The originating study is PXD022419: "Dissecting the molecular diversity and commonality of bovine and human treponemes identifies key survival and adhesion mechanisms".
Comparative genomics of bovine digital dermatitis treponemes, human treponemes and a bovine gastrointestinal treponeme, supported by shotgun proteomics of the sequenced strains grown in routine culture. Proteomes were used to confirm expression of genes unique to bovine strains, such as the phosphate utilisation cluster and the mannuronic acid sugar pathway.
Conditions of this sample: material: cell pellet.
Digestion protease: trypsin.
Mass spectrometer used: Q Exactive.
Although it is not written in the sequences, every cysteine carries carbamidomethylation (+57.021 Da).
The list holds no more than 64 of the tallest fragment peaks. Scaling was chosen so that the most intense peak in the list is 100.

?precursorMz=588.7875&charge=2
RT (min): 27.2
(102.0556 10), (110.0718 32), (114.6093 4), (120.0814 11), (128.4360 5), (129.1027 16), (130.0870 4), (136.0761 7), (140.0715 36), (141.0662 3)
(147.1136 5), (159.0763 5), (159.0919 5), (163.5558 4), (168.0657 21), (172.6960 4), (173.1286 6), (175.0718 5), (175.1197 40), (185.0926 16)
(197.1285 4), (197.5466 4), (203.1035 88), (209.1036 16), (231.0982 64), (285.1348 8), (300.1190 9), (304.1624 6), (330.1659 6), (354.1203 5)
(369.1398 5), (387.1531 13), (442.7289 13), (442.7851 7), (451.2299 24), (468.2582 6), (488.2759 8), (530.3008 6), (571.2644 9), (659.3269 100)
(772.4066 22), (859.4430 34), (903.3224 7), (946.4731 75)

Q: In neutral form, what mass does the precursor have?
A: 1175.560 Da, i.e. (m/z − 1.00728) × 2.

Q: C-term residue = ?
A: Arginine (R).

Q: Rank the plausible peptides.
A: TESSIAHFER (prob. 99%)

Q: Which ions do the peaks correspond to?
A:
- y1, 175.1197
- y2, 304.1624
- y3, 451.2299
- y5, 659.3269
- y5++, 330.1659
- y6, 772.4066
- y7, 859.4430
- y8, 946.4731
- b2, 231.0982
- b3-H2O, 300.1190
- b4-H2O, 387.1531
- a2, 203.1035
- int SS, 175.0718
- int AH, 209.1036
- int HF, 285.1348
- Imm-E, 102.0556
- Imm-H, 110.0718
- Imm-F, 120.0814

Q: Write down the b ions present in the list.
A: b2.

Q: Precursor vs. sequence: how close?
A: Error in ppm: +2.8 (calculated m/z 588.7858).

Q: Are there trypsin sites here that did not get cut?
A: Missed cleavages: none.

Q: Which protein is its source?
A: Dihydrofolate synthase/folylpolyglutamate synthase (FUT82_04600, A0AAE6ISB3, Treponema phagedenis), residues 236 to 245 (shared; other genes: 1).